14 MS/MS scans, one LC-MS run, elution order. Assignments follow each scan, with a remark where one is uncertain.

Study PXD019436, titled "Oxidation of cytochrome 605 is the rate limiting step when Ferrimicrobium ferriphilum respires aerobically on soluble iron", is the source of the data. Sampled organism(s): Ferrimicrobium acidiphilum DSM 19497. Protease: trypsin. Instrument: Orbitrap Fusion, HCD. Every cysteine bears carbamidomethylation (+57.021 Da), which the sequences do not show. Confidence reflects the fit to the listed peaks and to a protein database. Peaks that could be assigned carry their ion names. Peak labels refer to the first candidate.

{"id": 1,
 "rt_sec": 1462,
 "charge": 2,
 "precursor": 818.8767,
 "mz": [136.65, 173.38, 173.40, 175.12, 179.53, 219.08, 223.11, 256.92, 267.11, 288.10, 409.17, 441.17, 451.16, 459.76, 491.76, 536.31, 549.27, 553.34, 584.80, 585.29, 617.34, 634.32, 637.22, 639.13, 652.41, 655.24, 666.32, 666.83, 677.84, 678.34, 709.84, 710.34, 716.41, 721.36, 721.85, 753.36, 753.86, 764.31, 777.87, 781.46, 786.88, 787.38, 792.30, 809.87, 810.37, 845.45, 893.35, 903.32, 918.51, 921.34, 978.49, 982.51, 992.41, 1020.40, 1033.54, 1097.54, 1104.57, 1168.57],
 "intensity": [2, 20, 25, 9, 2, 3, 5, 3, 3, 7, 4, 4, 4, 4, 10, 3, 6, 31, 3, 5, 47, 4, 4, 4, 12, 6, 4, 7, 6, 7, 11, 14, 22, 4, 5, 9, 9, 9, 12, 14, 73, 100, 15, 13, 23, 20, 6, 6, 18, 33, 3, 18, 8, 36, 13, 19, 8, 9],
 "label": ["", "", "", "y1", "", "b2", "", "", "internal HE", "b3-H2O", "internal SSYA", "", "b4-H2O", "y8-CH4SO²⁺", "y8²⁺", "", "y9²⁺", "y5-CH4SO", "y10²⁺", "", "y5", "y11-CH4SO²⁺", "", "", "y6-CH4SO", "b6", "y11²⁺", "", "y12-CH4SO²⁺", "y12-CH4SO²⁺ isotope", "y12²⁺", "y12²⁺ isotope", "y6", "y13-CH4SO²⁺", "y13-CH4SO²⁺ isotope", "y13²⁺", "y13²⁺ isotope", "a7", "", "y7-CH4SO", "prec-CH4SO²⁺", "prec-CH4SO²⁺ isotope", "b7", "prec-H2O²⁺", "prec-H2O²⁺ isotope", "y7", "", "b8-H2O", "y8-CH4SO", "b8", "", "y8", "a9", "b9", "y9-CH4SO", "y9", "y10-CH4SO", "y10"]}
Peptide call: MSSYADHEVPVM[Oxidation]VR 0.99

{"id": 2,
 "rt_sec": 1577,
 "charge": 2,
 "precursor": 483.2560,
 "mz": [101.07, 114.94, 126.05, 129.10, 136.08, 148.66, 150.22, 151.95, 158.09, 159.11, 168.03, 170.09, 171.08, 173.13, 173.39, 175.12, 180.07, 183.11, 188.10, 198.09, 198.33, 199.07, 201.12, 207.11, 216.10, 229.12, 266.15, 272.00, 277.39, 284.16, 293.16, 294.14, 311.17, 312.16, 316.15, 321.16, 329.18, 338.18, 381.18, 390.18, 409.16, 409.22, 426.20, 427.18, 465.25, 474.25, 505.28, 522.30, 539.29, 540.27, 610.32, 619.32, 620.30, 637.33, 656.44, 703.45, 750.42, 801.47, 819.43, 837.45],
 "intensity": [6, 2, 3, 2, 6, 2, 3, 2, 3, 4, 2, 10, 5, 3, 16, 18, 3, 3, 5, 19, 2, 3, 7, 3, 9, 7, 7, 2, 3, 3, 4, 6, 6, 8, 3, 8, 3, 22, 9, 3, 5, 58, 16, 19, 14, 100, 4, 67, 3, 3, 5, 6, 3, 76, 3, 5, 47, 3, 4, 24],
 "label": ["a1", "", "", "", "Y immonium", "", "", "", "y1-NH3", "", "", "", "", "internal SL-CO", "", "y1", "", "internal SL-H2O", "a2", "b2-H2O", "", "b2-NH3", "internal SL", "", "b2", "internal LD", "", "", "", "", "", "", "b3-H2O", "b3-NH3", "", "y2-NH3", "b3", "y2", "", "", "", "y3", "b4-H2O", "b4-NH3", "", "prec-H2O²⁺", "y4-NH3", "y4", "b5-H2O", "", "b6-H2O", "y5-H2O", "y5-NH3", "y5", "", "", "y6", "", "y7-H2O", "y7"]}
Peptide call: QSLDLAYR 0.99

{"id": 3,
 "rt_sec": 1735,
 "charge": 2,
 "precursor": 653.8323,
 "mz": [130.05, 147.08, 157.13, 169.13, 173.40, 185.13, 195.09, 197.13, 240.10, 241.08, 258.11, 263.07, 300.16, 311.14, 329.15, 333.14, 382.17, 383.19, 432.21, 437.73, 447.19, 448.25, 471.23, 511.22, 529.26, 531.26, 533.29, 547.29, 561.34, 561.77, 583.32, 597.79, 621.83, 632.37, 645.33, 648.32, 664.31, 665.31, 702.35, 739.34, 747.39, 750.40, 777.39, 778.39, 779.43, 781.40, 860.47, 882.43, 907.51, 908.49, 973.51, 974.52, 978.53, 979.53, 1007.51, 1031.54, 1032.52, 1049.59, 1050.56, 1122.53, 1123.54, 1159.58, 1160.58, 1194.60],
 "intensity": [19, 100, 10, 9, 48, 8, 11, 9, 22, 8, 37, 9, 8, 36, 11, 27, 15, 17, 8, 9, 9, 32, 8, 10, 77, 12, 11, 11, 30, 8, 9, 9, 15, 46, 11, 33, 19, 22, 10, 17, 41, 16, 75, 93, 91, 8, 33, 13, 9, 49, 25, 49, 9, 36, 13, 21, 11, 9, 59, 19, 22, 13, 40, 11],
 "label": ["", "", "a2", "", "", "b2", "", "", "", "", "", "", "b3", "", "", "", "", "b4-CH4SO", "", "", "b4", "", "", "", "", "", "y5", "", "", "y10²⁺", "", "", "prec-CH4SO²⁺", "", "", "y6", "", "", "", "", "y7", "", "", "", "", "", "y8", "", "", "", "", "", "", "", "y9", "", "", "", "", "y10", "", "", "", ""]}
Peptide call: LADM[Oxidation]LVDVESAK 0.90

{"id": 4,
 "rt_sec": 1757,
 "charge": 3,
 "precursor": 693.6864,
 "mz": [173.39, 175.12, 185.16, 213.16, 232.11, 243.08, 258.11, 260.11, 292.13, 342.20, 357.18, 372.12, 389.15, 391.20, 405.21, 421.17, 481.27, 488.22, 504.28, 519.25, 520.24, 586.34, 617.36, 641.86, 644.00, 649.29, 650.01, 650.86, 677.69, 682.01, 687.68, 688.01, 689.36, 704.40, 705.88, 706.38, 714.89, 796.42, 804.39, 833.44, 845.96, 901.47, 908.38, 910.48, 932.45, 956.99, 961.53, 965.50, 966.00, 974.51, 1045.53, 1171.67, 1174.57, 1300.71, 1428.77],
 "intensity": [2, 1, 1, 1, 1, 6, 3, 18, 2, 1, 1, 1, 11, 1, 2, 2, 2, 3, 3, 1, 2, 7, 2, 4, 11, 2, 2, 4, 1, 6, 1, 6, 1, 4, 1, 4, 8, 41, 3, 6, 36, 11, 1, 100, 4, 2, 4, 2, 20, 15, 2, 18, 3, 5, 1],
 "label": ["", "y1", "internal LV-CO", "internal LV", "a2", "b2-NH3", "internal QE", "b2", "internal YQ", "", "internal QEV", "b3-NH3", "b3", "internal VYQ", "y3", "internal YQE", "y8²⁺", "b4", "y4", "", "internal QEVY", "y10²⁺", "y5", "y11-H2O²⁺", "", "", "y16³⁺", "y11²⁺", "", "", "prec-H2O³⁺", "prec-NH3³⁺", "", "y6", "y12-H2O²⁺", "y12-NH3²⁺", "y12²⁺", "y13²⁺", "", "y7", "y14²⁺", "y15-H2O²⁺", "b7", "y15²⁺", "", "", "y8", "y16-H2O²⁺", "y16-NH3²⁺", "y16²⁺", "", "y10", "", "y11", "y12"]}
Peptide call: MQEVYQEPIKESLVTER 0.99

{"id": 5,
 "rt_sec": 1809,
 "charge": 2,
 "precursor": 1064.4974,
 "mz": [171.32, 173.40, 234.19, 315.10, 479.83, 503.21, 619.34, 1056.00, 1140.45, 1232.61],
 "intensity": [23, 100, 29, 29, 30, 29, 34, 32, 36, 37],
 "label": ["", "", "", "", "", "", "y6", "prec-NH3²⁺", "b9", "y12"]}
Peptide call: YLEM[Oxidation]SQQDENALAGQLSSK 0.60

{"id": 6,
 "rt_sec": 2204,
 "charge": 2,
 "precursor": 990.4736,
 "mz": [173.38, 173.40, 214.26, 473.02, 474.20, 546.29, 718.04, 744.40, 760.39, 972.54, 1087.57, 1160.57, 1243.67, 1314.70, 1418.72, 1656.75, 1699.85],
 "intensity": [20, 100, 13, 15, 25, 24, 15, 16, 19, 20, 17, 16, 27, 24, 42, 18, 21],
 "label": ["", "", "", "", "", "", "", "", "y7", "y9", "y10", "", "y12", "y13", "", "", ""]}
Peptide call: MDYQQAGVDLVNAEEAVK 0.90

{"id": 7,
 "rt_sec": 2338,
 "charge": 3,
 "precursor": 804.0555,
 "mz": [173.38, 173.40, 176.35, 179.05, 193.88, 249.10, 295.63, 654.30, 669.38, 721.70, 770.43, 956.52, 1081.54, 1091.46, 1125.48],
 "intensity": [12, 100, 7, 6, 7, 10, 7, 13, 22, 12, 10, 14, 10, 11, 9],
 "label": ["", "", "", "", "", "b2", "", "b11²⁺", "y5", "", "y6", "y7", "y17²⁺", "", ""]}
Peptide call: [Gln->pyro-Glu]-QHPVFSHFSEQFWTPHFIR 0.90

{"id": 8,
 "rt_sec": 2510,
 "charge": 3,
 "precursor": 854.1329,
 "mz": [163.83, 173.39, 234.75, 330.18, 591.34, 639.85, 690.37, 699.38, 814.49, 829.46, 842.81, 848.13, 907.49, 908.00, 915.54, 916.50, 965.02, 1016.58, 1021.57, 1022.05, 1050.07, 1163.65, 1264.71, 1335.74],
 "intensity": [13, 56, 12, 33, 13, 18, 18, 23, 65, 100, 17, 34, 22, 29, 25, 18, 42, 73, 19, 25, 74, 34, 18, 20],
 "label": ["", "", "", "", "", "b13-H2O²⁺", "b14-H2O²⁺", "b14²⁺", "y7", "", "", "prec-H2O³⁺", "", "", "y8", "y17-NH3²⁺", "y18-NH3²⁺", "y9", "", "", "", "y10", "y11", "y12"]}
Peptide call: QLGGMKPIIGTEATFTTPWLTAVK 0.90

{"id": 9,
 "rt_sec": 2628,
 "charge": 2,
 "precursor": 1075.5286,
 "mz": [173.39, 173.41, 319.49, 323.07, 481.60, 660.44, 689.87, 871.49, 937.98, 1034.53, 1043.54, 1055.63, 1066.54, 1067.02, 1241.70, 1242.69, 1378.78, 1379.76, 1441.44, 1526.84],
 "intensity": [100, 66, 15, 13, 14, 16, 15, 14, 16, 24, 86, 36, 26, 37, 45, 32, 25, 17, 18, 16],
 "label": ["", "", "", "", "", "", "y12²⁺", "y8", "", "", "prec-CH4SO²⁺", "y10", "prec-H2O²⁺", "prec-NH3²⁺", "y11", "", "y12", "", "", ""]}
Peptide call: EM[Oxidation]GQYFHWALNALSTLPR 0.60

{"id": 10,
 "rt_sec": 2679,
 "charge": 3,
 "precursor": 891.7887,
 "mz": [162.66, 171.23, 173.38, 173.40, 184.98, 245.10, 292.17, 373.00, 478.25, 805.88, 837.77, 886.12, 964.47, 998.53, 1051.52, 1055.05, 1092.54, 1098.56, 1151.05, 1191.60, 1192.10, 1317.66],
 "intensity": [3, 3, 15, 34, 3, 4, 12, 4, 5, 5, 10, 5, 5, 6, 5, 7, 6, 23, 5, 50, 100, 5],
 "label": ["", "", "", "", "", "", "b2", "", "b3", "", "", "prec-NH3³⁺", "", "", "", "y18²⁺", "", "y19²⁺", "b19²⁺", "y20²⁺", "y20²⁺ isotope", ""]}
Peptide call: YKWSNGESVTSRDVIFWMNLLK 0.60

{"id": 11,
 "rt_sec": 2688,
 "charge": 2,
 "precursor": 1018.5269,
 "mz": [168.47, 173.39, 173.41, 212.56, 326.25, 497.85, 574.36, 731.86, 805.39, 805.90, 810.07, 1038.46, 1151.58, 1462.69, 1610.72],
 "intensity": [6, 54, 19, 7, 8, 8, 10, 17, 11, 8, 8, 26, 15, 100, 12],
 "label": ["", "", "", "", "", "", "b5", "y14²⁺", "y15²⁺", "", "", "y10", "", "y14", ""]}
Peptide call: IISLFPDVLGTYGDQGNAR 0.60

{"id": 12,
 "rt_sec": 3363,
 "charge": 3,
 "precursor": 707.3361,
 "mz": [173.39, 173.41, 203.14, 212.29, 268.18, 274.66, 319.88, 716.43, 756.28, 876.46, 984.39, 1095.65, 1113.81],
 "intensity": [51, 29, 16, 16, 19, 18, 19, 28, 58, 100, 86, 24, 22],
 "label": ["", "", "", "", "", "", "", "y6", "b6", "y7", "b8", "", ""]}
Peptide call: HAMDDWIDFLCTILVDR 0.90

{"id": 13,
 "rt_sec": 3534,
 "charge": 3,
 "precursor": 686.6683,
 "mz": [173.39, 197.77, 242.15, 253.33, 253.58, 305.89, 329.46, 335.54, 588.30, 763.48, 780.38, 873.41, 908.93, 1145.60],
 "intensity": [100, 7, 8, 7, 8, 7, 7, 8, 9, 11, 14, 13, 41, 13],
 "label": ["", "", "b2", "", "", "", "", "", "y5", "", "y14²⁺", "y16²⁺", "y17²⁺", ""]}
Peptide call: LQAGEGEEVSGYLHVQADR 0.60

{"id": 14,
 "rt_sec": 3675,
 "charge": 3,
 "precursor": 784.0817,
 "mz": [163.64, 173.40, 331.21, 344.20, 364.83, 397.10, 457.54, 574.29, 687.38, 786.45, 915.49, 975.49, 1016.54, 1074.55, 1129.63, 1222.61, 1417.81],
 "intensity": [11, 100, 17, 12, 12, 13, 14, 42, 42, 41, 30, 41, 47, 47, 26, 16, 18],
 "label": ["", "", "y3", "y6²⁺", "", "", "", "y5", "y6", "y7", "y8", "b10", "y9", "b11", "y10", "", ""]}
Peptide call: FGLEGAESAIVFLTEVLNEGVR 0.90